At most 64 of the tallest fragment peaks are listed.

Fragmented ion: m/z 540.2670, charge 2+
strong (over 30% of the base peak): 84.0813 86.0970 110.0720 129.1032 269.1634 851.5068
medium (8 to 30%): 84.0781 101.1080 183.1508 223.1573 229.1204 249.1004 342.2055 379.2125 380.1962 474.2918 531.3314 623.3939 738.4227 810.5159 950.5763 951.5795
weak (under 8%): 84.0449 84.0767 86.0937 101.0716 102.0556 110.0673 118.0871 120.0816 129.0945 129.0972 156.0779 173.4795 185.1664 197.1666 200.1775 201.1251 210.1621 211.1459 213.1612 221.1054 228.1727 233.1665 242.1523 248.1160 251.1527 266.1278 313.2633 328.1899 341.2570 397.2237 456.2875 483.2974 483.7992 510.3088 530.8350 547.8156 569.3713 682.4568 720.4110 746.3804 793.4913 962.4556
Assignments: 118.0871 y1 +V; 746.3804 b6; 962.4556 b8 +SE; 229.1204 y2-H2O; 233.1665 a2; 84.0449 E-H2O immonium; 86.0970 L/I immonium; 102.0556 E immonium; 120.0816 F immonium
Ranking: {"FLEENISEV": "70%", "anything else": "30%"}
Measured neutral mass: 1078.519 Da

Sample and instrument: The sample was taken from Homo sapiens. Experimental condition: run type: fraction series; strain: SK-N-MC expressing HLA-A*02:01; material: cells; health: Ewing sarcoma; treatment: interferon gamma; dose: 100 IU/mL; time: 24 h; extract: HLA class I peptides (bb7.2 immunoprecipitation); fraction: 10. Sample preparation did not include digestion with a protease. The peptide ions were fragmented by HCD; the mass spectrometer was Orbitrap Fusion.